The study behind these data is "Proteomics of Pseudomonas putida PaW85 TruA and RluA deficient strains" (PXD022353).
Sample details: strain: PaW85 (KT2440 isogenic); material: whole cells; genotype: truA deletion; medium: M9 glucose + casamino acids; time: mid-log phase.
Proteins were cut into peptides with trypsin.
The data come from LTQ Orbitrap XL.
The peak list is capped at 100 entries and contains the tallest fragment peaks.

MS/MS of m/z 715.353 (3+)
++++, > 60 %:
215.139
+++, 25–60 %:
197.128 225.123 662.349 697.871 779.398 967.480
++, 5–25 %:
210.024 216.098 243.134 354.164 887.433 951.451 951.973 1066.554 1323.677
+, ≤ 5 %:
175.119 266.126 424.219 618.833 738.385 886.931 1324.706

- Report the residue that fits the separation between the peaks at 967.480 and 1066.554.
  The peaks are 99.074 apart, matching valine (V) with residue mass 99.068.

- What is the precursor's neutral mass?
  The m/z less the proton mass (1.00728), all multiplied by 3, is 2143.037 Da.

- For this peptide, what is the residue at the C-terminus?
  K, lysine.

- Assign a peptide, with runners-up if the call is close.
  - EIESQYASGLVTQGEKYNK - very strong, 99%

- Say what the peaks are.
  a2 = 215.139, SQ internal = 216.098, b2-H2O = 225.123, b2 = 243.134, b3-H2O = 354.164, y3 = 424.219, y11++ = 618.833, y12++ = 662.349, y13++ = 697.871, y6 = 738.385, y14++ = 779.398, y16++ = 886.931, y17++ = 951.451, y8 = 967.480, y9 = 1066.554, y12 = 1323.677